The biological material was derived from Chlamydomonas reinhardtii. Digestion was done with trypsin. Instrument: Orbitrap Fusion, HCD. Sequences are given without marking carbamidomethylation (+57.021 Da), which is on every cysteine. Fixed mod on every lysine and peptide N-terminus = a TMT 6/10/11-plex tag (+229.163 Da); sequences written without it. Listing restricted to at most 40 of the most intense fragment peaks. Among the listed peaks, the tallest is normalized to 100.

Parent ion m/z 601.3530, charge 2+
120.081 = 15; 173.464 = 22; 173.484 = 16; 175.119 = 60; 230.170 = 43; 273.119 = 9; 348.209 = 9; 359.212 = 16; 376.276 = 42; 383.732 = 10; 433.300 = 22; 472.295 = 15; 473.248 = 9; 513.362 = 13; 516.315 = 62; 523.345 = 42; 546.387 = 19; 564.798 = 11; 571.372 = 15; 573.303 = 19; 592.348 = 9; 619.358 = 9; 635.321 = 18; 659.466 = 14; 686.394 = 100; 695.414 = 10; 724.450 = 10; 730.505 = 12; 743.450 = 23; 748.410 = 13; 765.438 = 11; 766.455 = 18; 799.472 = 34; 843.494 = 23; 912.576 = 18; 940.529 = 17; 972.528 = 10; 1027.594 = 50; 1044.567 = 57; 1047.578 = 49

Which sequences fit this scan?
ELVDLIDR
Estimated probability: 0.99

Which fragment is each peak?
175.119 = y(1), 516.315 = y(4), 843.494 = y(7), 359.212 = b(1), 472.295 = b(2), 571.372 = b(3), 686.394 = b(4), 799.472 = b(5), 912.576 = b(6), 1027.594 = b(7), 273.119 = y(2)-17, 592.348 = precursor-18^2+, 230.170 = tag ion

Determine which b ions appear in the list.
b1, b2, b3, b4, b5, b6 and b7.

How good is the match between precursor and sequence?
theoretical_mz=601.3531; error=-0.2 ppm.